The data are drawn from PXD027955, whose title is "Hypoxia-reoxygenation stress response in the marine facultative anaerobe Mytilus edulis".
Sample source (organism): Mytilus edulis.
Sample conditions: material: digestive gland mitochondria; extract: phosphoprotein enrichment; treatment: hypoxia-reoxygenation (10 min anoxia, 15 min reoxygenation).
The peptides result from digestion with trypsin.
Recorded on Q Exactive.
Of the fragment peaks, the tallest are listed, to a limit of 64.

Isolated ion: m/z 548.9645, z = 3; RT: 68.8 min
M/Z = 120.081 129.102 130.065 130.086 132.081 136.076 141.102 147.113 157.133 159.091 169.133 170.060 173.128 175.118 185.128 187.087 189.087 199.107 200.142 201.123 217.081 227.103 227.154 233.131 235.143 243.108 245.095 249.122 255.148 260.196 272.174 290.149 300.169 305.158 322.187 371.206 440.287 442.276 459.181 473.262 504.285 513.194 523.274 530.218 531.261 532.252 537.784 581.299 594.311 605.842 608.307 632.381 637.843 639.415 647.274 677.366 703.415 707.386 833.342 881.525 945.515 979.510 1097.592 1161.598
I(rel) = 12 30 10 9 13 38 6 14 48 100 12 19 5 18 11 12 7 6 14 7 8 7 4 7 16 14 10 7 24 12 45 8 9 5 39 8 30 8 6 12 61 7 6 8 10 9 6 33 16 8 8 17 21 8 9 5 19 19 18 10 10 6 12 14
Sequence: ALWLSENQAKPM[+15.9949]LK, 99%
Modified residues: oxidation on M12
Error: +0.7 ppm
Bond coverage: 10 of 13
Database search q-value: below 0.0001
Order taken from the database: A1-L2, N7-Q8, P11-M12
Fragment ions: y1 at 147.113, y2 at 260.196, y4 at 504.285, y5 at 632.381, y6 at 703.415, y8 at 945.515, y8++ at 473.262, y9++ at 537.784, y10 at 1161.598, y10++ at 581.299, y11++ at 637.843, b2 at 185.128, b3 at 371.206, y1-H2O at 129.102, y1-NH3 at 130.086, y4-CH4SO at 440.287, y6-CH4SO at 639.415, y8-CH4SO at 881.525, y10-CH4SO at 1097.592, y11-CH4SO++ at 605.842, a2 at 157.133, int SENQ at 459.181, imm. W at 159.091